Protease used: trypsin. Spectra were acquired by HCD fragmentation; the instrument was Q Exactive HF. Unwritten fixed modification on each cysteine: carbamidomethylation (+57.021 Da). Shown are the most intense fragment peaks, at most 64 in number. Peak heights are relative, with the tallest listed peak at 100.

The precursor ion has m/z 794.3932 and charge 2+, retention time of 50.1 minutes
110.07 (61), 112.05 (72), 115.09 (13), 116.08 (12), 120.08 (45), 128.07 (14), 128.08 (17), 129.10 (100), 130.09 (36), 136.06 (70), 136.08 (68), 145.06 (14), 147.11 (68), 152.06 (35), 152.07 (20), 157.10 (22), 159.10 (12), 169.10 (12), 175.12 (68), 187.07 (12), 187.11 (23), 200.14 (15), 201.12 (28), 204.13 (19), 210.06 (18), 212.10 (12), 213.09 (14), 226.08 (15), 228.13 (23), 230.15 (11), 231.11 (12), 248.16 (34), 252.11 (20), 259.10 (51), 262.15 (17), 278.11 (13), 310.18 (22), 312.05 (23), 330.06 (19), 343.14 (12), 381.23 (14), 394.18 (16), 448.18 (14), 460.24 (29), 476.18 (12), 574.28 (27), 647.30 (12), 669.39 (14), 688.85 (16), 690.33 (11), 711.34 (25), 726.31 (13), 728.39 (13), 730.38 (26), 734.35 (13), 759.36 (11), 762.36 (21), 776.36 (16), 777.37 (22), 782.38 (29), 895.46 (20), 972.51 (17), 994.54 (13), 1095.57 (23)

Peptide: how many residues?
Number of residues: 15.

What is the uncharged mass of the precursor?
The value is 1586.772 Da, the product of (m/z − 1.00728) and 2.

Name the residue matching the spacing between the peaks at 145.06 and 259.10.
The gap is 114.04, which matches asparagine (N), residue mass 114.04.

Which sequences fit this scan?
SGNYATVIAHNPDTK 99%

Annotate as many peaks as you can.
129.10 y1-18
136.08 imm Y
147.11 y1
110.07 imm H
259.10 b3
130.09 y1-17
248.16 y2
782.38 y7
460.24 y4
574.28 y5
711.34 y6
1095.57 y10
895.46 y8
145.06 b2
994.54 y9
231.11 a3
476.18 b5-17
230.15 y2-18

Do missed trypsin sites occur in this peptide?
It has none.

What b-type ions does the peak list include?
b2 and b3.